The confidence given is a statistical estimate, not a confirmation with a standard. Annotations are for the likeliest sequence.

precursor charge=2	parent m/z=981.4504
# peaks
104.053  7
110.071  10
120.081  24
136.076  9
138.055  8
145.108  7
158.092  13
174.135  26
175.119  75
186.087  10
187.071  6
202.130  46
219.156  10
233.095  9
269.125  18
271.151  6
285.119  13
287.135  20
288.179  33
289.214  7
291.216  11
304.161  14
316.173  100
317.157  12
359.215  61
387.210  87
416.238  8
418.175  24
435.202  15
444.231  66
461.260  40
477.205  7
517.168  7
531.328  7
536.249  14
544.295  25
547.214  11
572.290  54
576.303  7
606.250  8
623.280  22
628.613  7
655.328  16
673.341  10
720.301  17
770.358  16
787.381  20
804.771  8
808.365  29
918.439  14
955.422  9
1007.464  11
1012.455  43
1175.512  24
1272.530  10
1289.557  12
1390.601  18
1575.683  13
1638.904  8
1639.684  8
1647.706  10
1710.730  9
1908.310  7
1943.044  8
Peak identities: y1+ +R at 175.119, y2+ +E at 304.161, y3+ +M at 435.202, y4+ +T at 536.249, y5+ +S at 623.280, y7+ +AN at 808.365, y8+ +F at 955.422, y9+ +G at 1012.455, y10+ +Y at 1175.512, y11+ +N at 1289.557, y12+ +T at 1390.601, y14+ +GQ at 1575.683, b1+ +[iTRAQ4plex]-G at 202.130, b2+ +N at 316.173, b3+ +A at 387.210, b4+ +G at 444.231, b5+ +Q at 572.290, b6+ +T at 673.341, b7+ +N at 787.381, b9+ +YG at 1007.464, y1-NH3+ at 158.092, y2-NH3+ at 287.135, y3-NH3+ at 418.175, y5-NH3+ at 606.250, y6-NH3+ at 720.301, y11-NH3+ at 1272.530, b6-H2O+ at 655.328, b7-NH3+ at 770.358, a1+ at 174.135, a2+ at 288.179, a3+ at 359.215, a4+ at 416.238, a5+ at 544.295, int. NA at 186.087, int. TM at 233.095, immonium M at 104.053, immonium F at 120.081, immonium Y at 136.076, tag ion at 145.108
ID: [iTRAQ4plex]-GNAGQTNYGFANSTMER
Posterior probability: 99%
Runners-up: none
PTMs: an iTRAQ 4-plex tag on the N-terminus
Elemental formula: C78[13C]3H124N25[15N]O29S
Precursor mass error: +2.2 ppm
Matched intensity: 80%
Bond coverage: 15 of 16
Protein: Fatty acid synthase (Fasn, P19096)
Residues: 2020-2036
Species: Mus musculus
Observed mass: 1960.886 Da

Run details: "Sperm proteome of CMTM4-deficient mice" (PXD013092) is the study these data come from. Sample: Mus musculus. Protein digestion was performed with trypsin. The instrument in this experiment was Q Exactive.